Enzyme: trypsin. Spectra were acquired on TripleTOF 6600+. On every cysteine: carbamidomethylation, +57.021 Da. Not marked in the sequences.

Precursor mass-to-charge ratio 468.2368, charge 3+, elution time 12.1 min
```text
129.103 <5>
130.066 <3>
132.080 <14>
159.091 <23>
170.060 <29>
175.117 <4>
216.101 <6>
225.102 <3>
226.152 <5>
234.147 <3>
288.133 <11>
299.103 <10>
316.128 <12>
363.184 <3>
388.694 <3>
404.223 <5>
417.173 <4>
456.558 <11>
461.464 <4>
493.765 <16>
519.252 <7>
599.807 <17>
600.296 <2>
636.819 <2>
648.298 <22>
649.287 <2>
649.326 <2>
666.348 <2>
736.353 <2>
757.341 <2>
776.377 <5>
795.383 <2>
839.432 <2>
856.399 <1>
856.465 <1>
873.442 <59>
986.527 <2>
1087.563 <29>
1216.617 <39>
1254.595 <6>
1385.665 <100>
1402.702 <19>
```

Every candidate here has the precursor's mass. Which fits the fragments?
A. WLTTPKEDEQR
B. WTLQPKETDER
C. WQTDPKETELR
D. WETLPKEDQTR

WETLPKEDQTR, candidate D. Matched b and y ions by option: 3 for A, 4 for B, 2 for C and 13 for D.

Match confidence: 99%
Fragment matches: W immonium (159.09), y1 (175.12), internal-PK (226.15), a2 (288.13), b2 (316.13), y6^2 (388.69), y3 (404.22), b3 (417.17), y8^2 (493.77), y4 (519.25), y10-H2O^2 (599.81), y10-NH3^2 (600.30), y5 (648.30), y6 (776.38), y7-NH3 (856.40), y7 (873.44), y8 (986.53), y9 (1087.56), y10 (1216.62)